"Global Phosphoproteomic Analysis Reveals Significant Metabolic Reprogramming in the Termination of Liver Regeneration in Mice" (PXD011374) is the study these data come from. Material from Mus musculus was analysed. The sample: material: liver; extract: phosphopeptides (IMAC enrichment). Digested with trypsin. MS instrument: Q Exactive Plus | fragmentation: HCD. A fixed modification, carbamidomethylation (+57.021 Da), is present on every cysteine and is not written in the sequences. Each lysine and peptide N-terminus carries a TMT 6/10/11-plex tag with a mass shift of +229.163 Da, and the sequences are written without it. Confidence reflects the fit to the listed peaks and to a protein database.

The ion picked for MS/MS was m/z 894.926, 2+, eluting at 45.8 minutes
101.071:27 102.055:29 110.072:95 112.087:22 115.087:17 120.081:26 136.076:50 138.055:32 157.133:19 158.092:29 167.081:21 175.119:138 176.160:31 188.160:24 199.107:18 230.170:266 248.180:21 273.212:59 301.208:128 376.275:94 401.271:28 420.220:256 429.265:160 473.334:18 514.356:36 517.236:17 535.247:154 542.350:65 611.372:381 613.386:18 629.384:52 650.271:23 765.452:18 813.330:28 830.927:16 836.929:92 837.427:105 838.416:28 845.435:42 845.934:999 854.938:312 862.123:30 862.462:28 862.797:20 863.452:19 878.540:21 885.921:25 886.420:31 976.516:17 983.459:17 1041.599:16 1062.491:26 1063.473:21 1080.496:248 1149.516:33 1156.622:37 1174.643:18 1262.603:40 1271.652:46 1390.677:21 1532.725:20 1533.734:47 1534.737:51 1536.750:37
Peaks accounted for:
| m/z | ion |
|---|---|
| 175.119 | y1 +R |
| 420.220 | y4 +SSA |
| 535.247 | y5 +D |
| 650.271 | y6 +D |
| 813.330 | y7 +Y |
| 1080.496 | y10 +PGL |
| 301.208 | b1 +A |
| 429.265 | b2 +Q |
| 542.350 | b3 +L |
| 976.516 | b7 |
| 158.092 | y1-NH3 |
| 517.236 | y5-H2O |
| 1062.491 | y10-H2O |
| 1063.473 | y10-NH3 |
| 1149.516 | y11-H3PO4 |
| 1262.603 | y12-H3PO4 |
| 611.372 | b4-H3PO4 |
| 765.452 | b6-H3PO4 |
| 1041.599 | b8-H3PO4 |
| 1156.622 | b9-H3PO4 |
| 1271.652 | b10-H3PO4 |
| 273.212 | a1 |
| 401.271 | a2 |
| 514.356 | a3 |
| 845.934 | p-H3PO4++ |
| 885.921 | p-H2O++ |
| 101.071 | Q immonium |
| 112.087 | R-NH3 immonium |
| 136.076 | Y immonium |
| 230.170 | cleaved tag |
| 886.420 | p-H2O++ 13C |
Best hit: AQLS(ph)PGLYDDSSAR
Assignment confidence: confident
Calculated monoisotopic mass: 1787.8294 Da
Bond coverage: 9 of 13
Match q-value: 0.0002
Protein: Nuclear receptor corepressor 1 (Ncor1, Q60974)
Organism: Mus musculus
Neutral mass: 1787.837 Da